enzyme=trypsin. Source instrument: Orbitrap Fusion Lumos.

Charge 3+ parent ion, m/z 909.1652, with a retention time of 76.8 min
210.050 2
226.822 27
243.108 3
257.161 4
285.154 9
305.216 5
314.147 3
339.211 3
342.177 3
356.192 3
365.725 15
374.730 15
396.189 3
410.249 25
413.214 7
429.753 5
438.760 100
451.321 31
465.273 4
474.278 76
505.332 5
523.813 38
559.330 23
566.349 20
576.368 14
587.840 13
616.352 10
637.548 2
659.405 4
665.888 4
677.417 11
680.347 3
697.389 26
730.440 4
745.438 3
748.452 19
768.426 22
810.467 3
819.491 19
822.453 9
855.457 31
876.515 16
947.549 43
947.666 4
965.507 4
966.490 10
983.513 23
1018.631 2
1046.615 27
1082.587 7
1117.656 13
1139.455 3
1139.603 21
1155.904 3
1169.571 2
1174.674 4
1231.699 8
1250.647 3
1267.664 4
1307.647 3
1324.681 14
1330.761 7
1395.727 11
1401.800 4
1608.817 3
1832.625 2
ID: (+304.21)-SLATAAGAVAGGVAGQGVQSAMN(+0.98)K(+304.21)
Conf.: very strong, 99%
Alternatives: n/a
PTMs: a TMTpro tag on the N-terminus, deamidation on N23 and a TMTpro tag on K24; Molecular formula: C103[13C]14H199N29[15N]4O38S; Theoretical neutral mass: 2724.4726 Da; Error: +0.4 ppm; Explained intensity: 54%; Bonds covered: 22 of 23; Residues the ladder does not order: S1-L2
Peak labels: 947.549 [b(8)] | 451.321 [y(1)] | 855.457 [y(5)] | 1046.615 [b(9)] | 697.389 [y(3)] | 983.513 [y(6)] | 768.426 [y(4)] | 1139.603 [y(8)] | 566.349 [y(2)] | 819.491 [b(6)] | 748.452 [b(5)] | 876.515 [b(7)] | 1324.681 [y(10)] | 576.368 [b(3)] | 1117.656 [b(10)] | 677.417 [b(4)] | 1395.727 [y(11)] | 966.490 [y(6)-NH3] | 285.154 [int QGV] | 1231.699 [b(12)] | 1330.761 [b(13)] | 413.214 [int QGVQ] | 1082.587 [y(7)] | 305.216 [tag ion] | 505.332 [b(2)] | 1401.800 [b(14)] | 730.440 [b(5)-H2O] | 1267.664 [y(9)] | 659.405 [b(4)-H2O] | 1174.674 [b(11)] | 965.507 [y(6)-H2O] | 314.147 [int AGQG] | 1608.817 [y(14)] | 1307.647 [y(10)-NH3] | 356.192 [int VAGQ] | 342.177 [int GQGV] | 243.108 [int GQG] | 1250.647 [y(9)-NH3]